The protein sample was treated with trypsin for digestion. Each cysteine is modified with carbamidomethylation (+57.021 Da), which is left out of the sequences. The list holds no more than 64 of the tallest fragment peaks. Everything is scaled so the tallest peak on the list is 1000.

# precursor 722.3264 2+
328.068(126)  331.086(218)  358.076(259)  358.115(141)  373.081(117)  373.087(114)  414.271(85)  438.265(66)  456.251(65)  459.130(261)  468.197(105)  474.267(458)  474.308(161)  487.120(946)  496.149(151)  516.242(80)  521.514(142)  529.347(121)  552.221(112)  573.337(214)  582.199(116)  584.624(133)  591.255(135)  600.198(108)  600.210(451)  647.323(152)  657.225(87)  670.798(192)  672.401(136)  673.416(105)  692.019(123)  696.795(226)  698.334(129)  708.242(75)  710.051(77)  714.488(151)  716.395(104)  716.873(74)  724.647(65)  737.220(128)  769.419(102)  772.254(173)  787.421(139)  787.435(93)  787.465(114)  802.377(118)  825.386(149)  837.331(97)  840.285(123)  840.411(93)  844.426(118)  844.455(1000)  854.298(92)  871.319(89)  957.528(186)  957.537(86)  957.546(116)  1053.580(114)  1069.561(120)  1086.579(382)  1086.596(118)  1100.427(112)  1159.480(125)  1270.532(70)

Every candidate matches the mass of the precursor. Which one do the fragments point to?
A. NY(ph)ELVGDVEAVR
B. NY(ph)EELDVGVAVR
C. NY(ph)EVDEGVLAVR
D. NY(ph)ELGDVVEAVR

Answer D: NY(ph)ELGDVVEAVR. How many b and y ions does each candidate match? 9 for A, 4 for B, 4 for C and 13 for D.

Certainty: 99%
Annotation:
* 474.267 = y4
* 573.337 = y5
* 672.401 = y6
* 787.435 = y7
* 844.455 = y8
* 957.537 = y9
* 1086.579 = y10
* 358.076 = b2
* 487.120 = b3
* 600.210 = b4
* 657.225 = b5
* 772.254 = b6
* 871.319 = b7
* 456.251 = y4-H2O
* 769.419 = y7-H2O
* 1069.561 = y10-NH3
* 582.199 = b4-H2O
* 854.298 = b7-NH3
* 459.130 = a3
* 373.081 = internal Y(ph)E